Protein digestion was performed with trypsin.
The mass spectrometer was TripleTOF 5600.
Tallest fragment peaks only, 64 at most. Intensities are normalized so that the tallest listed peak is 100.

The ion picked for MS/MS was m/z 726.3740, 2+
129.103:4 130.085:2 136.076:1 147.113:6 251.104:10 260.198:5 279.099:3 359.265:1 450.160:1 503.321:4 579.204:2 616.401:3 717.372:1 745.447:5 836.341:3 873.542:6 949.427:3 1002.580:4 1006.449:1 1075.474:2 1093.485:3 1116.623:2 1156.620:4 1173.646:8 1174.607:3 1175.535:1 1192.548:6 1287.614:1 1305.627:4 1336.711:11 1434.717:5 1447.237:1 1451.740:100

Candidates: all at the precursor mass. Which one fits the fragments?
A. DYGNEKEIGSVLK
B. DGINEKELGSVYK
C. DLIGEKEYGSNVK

A fits best. The matched b and y ions number 20 for A, 3 for B and 3 for C.

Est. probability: 99%
Labelled peaks: 147.11: y1 | 260.20: y2 | 359.27: y3 | 503.32: y5 | 616.40: y6 | 745.45: y7 | 873.54: y8 | 1002.58: y9 | 1116.62: y10 | 1173.65: y11 | 1336.71: y12 | 279.10: b2 | 450.16: b4 | 579.20: b5 | 836.34: b7 | 949.43: b8 | 1006.45: b9 | 1093.49: b10 | 1192.55: b11 | 1305.63: b12 | 129.10: y1-H2O | 130.09: y1-NH3 | 1156.62: y11-NH3 | 1075.47: b10-H2O | 1175.54: b11-NH3 | 1287.61: b12-H2O | 251.10: a2 | 717.37: precursor-H2O(2+) | 1451.74: precursor | 136.08: imm(Y)